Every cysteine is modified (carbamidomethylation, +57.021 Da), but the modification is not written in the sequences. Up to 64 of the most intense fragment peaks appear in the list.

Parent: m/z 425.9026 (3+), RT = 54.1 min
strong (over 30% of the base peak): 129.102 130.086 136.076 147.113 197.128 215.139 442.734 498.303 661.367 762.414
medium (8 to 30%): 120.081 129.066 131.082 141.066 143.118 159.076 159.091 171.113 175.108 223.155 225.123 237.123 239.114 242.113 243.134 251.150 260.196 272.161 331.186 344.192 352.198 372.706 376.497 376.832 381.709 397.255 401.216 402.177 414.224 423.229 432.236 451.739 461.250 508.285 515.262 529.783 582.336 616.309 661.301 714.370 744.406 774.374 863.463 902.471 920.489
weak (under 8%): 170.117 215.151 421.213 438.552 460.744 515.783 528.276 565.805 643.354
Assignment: EILGTTYTHIK, very strong, 99%
Elemental formula: C58H94N14O18
Error: -0.8 ppm
Share of listed intensity explained: 68%
Backbone bonds with an ion: 9 of 10
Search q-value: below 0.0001
Source protein: Caprin homolog (LOC113508429, A0A7E5X247)
Residues: 197-207
Protein's organism: Trichoplusia ni
Neutral mass: 1274.686 Da
Stretches of unproven order: E1-I2
Matched peaks:
mz,ion
129.102,y(1)-H2O
130.086,y(1)-NH3
131.082,internal GT-CO
136.076,imm(Y)
141.066,internal GT-H2O
143.118,internal LG-CO
147.113,y(1)
159.076,internal GT
171.113,internal LG
215.139,a(2)
223.155,internal HI-CO
225.123,b(2)-H2O
239.114,internal TH
243.134,b(2)
251.150,internal HI
260.196,y(2)
272.161,internal LGT
331.186,y(5)++
352.198,internal THI
372.706,y(6)-H2O++
381.709,y(6)++
397.255,y(3)
402.177,internal YTH
423.229,y(7)-H2O++
432.236,y(7)++
451.739,y(8)-H2O++
460.744,y(8)++
498.303,y(4)
508.285,y(9)-H2O++
515.262,internal YTHI
643.354,y(5)-H2O
661.367,y(5)
744.406,y(6)-H2O
762.414,y(6)
863.463,y(7)
902.471,y(8)-H2O
920.489,y(8)

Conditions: The origin of the sample is Trichoplusia ni. Proteolysis was carried out with trypsin. Fragmentation: HCD; instrument: Orbitrap Exploris 480.